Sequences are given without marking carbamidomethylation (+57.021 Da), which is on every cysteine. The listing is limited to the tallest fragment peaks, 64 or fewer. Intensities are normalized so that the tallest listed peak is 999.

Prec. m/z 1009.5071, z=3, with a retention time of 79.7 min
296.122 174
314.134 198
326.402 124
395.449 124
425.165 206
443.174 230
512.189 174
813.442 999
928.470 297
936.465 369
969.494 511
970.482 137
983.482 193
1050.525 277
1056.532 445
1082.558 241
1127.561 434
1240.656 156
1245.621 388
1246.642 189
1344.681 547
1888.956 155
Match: EVSFNVHGIVYVPESELAQDPLEAEVR
ID confidence: very likely, 90%
Mods: none; Monoisotopic mass: 3025.5033 Da; Precursor mass error: -1.3 ppm; Intensity explained: 65%; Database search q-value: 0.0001; Source protein: GOLD domain-containing protein (ASPBRDRAFT_41550, A0A1L9UQI3); Location: 111-137; Species: Aspergillus brasiliensis; Measured neutral mass: 3025.499 Da; Stretches of unproven order: E1-I9, P13-E16, P21-R27
Interpreted peaks:
296.122: int PES-H2O
314.134: int PES
443.174: int PESE
813.442: y(7)
928.470: y(8)
983.482: b(9)
1056.532: y(9)
1082.558: b(10)
1127.561: y(10)
1240.656: y(11)
1245.621: b(11)
1344.681: b(12)

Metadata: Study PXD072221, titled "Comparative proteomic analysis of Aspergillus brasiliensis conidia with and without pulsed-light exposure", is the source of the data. Organism of origin: Aspergillus brasiliensis CBS 101740. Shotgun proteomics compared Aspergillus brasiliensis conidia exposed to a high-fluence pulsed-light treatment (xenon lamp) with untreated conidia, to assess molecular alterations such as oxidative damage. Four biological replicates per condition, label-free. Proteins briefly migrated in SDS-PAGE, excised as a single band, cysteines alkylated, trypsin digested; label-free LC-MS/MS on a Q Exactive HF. Experimental condition: strain: CBS 101740; material: conidia; treatment: pulsed light; dose: 1.24 J/cm2. Proteins were proteolysed with trypsin. The data come from Q Exactive HF.